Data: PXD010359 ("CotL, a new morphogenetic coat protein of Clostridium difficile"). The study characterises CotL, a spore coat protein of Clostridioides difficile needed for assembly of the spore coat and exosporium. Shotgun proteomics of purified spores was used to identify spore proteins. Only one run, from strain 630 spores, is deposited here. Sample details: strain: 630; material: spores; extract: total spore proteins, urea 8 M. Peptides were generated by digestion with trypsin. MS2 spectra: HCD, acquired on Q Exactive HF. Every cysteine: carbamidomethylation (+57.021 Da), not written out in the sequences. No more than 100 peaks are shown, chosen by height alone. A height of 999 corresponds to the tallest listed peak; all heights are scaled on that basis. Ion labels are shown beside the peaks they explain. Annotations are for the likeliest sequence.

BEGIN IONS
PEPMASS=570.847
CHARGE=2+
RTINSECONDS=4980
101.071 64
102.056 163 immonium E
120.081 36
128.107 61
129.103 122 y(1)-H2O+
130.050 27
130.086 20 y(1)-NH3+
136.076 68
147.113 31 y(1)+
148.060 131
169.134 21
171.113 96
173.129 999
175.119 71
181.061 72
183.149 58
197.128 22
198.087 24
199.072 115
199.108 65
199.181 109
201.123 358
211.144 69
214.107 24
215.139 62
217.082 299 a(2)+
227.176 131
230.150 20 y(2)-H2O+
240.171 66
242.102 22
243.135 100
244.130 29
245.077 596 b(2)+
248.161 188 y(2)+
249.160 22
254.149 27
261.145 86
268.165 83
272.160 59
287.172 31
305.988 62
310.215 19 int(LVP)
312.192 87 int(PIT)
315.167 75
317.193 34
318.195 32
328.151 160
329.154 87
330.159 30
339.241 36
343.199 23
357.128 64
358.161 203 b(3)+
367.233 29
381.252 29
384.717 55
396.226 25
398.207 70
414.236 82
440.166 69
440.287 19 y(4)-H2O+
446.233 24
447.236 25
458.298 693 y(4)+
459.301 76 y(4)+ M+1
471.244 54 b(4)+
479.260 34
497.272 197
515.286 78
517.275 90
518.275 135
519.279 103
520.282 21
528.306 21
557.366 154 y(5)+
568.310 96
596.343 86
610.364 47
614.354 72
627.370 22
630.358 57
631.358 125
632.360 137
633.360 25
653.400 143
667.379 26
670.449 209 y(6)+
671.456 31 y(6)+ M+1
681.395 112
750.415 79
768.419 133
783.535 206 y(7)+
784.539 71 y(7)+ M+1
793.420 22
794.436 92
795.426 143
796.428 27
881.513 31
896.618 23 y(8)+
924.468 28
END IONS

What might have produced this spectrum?
1. DEILLVPITK, probability 99%

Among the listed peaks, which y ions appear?
y1, y2, y4, y5, y6, y7 and y8.

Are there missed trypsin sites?
The peptide contains none.